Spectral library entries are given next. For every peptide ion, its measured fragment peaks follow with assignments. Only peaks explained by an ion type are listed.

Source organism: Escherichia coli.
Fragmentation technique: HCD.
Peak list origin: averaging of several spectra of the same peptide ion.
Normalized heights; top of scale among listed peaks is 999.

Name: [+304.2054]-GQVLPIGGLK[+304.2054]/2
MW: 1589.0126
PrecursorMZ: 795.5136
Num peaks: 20
228.136 60 int. IGG
305.212 385 tag ion
325.189 133 int. PIGG
362.234 386 b1
438.276 58 int. QVLP
451.319 562 y1
462.299 237 a2
490.294 930 b2
561.369 324 a3
564.404 73 y2
589.364 983 b3
621.428 96 y3
674.454 146 a4
678.448 292 y4
702.448 999 b4
888.587 666 y6
912.593 126 b6
1001.673 166 y7
1026.633 96 b8
1139.719 74 b9
Reliability: near certain, 99%

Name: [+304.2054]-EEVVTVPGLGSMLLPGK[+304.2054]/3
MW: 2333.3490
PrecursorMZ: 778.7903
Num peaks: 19
102.056 190 imm(E)
104.054 263 imm(M)
268.168 144 int. PGL
303.201 170 y3^2
305.212 230 tag ion
325.190 149 int. PGLG
412.224 167 int. PGLGS
451.320 508 y1
508.342 155 y2
563.300 156 b2
605.396 999 y3
662.370 194 b3
718.479 178 y4
761.441 214 b4
844.477 289 b5-H2O
862.487 228 b5
943.546 447 b6-H2O
961.558 543 b6
1115.634 91 b8
Reliability: near certain, 99%